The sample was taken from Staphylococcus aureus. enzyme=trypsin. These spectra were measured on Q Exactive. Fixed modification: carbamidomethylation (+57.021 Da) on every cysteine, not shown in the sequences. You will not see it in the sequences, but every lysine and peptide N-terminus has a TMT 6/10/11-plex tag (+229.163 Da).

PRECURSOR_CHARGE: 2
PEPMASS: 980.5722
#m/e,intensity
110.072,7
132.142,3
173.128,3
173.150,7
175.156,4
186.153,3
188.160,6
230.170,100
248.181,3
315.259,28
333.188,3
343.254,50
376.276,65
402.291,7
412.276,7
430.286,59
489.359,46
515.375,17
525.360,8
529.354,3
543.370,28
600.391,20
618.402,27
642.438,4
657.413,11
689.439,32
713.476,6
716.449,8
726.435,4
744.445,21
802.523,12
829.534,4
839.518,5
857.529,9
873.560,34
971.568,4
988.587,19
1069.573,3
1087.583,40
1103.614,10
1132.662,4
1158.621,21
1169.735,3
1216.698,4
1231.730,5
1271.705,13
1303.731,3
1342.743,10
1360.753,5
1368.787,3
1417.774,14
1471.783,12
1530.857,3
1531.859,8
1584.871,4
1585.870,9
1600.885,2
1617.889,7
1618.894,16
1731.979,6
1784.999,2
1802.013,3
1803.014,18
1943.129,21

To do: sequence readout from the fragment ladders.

With m/z 980.5722 and charge 2+, the precursor has a neutral mass of 1959.130 Da.

The y series is read from the C-terminus and starts from water plus a proton (19.018):
y1 376.276: +357.258 = K(+229.16)
y2 489.359: +113.083 = L/I
y3 618.402: +129.043 = E
y4 689.439: +71.037 = A
y5 802.523: +113.084 = L/I
y6 873.560: +71.037 = A
y7 988.587: +115.027 = D
y8 1103.614: +115.027 = D
y9 1216.698: +113.084 = L/I
y10 1303.731: +87.033 = S
y11 1360.753: +57.022 = G
y12 1417.774: +57.021 = G
y13 1530.857: +113.083 = L/I
y14 1617.889: +87.032 = S
Difference between MH+ and the last y ion: 342.25 = L/I with the terminal +229.16

b series from the N-terminal end, starting value H+ (1.007):
b1 343.254: +342.247 = L/I with the terminal +229.16
b2 430.286: +87.032 = S
b3 543.370: +113.084 = L/I
b4 600.391: +57.021 = G
b5 657.413: +57.022 = G
b6 744.445: +87.032 = S
b7 857.529: +113.084 = L/I
b9 1087.583: +230.054 = maybe D + D
b10 1158.621: +71.038 = A
b11 1271.705: +113.084 = L/I
b12 1342.743: +71.038 = A
b13 1471.783: +129.040 = E
b14 1584.871: +113.088 = L/I
MH+ less water exceeds the last b ion by 357.26, corresponding to K(+229.16)

The matched peptide reads LSIGGSIDDALAEIK and has a calculated mass of 1959.129 Da. Caveat: nothing in these steps tells L from I.

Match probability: 0.99
Assigned peaks:
230.170	intact tag
315.259	a1
343.254	b1
376.276	y1
402.291	a2
412.276	b2-18
430.286	b2
489.359	y2
515.375	a3
525.360	b3-18
543.370	b3
600.391	b4
618.402	y3
657.413	b5
689.439	y4
716.449	a6
726.435	b6-18
744.445	b6
802.523	y5
829.534	a7
839.518	b7-18
857.529	b7
873.560	y6
971.568	p-18^2
988.587	y7
1069.573	b9-18
1087.583	b9
1103.614	y8
1158.621	b10
1216.698	y9
1271.705	b11
1303.731	y10
1342.743	b12
1360.753	y11
1417.774	y12
1471.783	b13
1530.857	y13
1584.871	b14
1617.889	y14